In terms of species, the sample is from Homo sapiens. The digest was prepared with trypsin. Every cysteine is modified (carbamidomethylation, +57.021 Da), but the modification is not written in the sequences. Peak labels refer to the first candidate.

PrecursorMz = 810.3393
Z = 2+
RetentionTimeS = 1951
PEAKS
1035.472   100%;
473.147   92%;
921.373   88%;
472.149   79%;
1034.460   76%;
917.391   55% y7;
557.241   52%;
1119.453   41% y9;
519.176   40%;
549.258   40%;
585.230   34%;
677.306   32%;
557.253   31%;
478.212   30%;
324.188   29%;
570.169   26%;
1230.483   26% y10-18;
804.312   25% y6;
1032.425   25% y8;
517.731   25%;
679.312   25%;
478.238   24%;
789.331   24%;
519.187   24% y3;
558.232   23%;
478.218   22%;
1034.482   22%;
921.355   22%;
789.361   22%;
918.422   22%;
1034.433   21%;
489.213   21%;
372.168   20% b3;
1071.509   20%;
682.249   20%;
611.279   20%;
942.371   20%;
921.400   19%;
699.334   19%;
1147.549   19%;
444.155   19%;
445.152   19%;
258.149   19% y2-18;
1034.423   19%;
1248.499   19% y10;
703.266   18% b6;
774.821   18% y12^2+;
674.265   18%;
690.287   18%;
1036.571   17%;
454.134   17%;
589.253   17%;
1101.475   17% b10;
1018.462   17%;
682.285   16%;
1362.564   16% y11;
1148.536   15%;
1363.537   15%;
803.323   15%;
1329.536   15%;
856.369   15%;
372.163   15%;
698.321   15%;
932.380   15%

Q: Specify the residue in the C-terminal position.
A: Lysine, symbol K.

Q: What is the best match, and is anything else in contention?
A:
- AWNESDLDVAY(ph)EK [secure]